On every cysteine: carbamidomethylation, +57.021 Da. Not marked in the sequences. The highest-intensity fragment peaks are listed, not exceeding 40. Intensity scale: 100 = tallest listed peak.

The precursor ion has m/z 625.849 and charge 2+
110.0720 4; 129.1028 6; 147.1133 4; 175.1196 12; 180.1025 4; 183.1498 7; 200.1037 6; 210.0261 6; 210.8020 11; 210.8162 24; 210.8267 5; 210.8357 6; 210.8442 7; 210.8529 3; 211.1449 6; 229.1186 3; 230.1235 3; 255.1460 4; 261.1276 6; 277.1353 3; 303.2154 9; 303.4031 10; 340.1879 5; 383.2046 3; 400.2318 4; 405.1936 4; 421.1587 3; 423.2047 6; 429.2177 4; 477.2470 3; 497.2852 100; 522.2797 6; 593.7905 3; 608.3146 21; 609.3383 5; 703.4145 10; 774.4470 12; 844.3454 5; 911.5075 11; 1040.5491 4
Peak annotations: y7+ 774.4470 | y1+ 175.1196 | y8+ 911.5075 | y6+ 703.4145 | y2+ 303.2154 | a2+ 183.1498 | b2+ 211.1449 | b3+ 340.1879 | H immonium 110.0720 | y9+ 1040.5491 | b4+ 477.2470
Leading candidate: PLEHATGIEKR (prob. 99%)
Share of listed intensity explained: 23%; Backbone bonds with an ion: 6 of 10; Source protein: RH49324p (COX5B, Q86NN8); Residues: 66-76; Specificity: one end was not made by the enzyme; Residues whose order the peaks leave open: P1-L2, T6-E9

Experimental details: Species of origin: Drosophila melanogaster. Digest: trypsin. These are HCD spectra.